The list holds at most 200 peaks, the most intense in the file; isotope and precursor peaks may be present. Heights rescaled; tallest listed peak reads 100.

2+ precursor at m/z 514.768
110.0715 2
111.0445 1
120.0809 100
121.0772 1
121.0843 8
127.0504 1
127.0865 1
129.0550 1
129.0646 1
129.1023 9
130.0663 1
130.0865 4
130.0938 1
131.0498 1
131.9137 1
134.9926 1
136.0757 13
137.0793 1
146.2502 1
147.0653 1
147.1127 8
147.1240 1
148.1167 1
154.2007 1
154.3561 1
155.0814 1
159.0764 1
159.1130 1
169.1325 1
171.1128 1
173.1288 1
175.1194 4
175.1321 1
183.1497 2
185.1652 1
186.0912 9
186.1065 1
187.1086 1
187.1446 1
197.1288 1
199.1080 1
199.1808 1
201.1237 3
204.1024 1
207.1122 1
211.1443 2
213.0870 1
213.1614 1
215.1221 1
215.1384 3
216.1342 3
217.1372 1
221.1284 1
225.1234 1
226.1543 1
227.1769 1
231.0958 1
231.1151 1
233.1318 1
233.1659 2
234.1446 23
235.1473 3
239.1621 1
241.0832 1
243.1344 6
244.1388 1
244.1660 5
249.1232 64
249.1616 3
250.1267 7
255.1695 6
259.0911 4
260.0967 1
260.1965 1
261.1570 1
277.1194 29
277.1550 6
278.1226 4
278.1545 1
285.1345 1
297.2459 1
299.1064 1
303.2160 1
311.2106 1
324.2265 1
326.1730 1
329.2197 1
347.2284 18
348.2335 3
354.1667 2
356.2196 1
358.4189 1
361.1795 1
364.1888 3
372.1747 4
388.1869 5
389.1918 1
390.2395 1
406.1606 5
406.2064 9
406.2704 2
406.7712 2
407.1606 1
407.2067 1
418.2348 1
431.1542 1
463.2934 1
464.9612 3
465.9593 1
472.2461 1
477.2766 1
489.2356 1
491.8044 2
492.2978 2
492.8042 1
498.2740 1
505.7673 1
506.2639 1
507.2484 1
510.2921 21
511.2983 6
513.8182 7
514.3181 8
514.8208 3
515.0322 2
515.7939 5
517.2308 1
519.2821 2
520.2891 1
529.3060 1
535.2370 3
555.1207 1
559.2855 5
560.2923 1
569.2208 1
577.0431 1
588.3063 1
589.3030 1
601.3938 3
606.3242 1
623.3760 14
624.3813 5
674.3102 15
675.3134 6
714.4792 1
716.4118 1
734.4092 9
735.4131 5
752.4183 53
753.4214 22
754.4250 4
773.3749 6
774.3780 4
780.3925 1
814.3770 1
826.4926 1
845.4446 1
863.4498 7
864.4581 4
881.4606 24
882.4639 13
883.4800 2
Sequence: FEQ(deam)IYLSK 0.99
Elemental formula: C49H73N9O15; Protein match: DNA-directed RNA polymerase II subunit RPB2 (POLR2B, P30876)
Labelled peaks:
147.1127  y1+
234.1446  y2+
347.2284  y3+
510.2921  y4+
623.3760  y5+
752.4183  y6+
881.4606  y7+
277.1194  b2+
406.1606  b3+
129.1023  y1-H2O+
130.0865  y1-NH3+
216.1342  y2-H2O+
329.2197  y3-H2O+
734.4092  y6-H2O+
863.4498  y7-H2O+
249.1232  a2+
505.7673  parent-H2O++
173.1288  int. LS-CO
201.1237  int. LS
215.1384  int. Q(deam)I-CO
231.0958  int. EQ(deam)-CO
241.0832  int. EQ(deam)-H2O
243.1344  int. Q(deam)I
249.1616  int. IY-CO
259.0911  int. EQ(deam)
277.1550  int. IY
354.1667  int. EQ(deam)I-H2O
364.1888  int. YLS
372.1747  int. EQ(deam)I
390.2395  int. IYL
519.2821  int. Q(deam)IYL
535.2370  int. EQ(deam)IY
120.0809  immonium F
136.0757  immonium Y
121.0843  immonium F isotope
137.0793  immonium Y isotope
148.1167  y1+ isotope
217.1372  y2-H2O+ isotope
235.1473  y2+ isotope
244.1388  int. Q(deam)I isotope
250.1267  a2+ isotope
260.0967  int. EQ(deam) isotope
278.1226  b2+ isotope
348.2335  y3+ isotope
511.2983  y4+ isotope
520.2891  int. Q(deam)IYL isotope
624.3813  y5+ isotope
735.4131  y6-H2O+ isotope
753.4214  y6+ isotope
754.4250  y6+ 2nd isotope
864.4581  y7-H2O+ isotope
882.4639  y7+ isotope

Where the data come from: Biological source: Homo sapiens. Digestion was done with trypsin. Fragmented by HCD.